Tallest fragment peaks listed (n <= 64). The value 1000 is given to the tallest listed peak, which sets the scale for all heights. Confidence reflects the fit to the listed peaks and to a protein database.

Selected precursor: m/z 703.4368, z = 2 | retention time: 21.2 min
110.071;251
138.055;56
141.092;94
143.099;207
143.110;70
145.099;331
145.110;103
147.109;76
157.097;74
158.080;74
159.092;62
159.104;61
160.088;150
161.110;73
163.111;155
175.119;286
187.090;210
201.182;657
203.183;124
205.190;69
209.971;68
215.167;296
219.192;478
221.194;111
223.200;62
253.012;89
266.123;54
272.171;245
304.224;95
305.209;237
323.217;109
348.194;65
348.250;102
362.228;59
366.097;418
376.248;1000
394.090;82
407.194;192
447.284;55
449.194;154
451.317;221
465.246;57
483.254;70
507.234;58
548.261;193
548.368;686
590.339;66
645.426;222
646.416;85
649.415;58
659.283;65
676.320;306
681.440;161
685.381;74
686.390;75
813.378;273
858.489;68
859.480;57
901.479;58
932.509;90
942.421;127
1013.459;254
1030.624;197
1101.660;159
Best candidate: [iTRAQ8plex]-APAAAATPK[iTRAQ8plex]
Estimated probability: 70%
Not ruled out: [iTRAQ8plex]-AASARPPK[iTRAQ8plex], probability 10%
The fragments do not clearly separate these candidates.
Interpreted peaks, assuming the first: tag ion = 305.209, a1 = 348.250, b1 = 376.248, y1 = 451.317, internal PAAAAT = 483.254, y2 = 548.368, y3 = 649.415, b7 = 858.489, y8 = 1030.624

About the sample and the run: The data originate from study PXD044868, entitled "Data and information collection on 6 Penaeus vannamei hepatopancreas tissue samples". Sample: Penaeus vannamei. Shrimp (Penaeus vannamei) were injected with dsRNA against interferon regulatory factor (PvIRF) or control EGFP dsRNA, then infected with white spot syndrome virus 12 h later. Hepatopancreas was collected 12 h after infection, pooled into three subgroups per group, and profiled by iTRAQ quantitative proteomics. Recorded for this sample: material: hepatopancreas; treatment: white spot syndrome virus infection; time: 12 h post infection. The proteins were cleaved with trypsin. Which instrument? Q Exactive HF.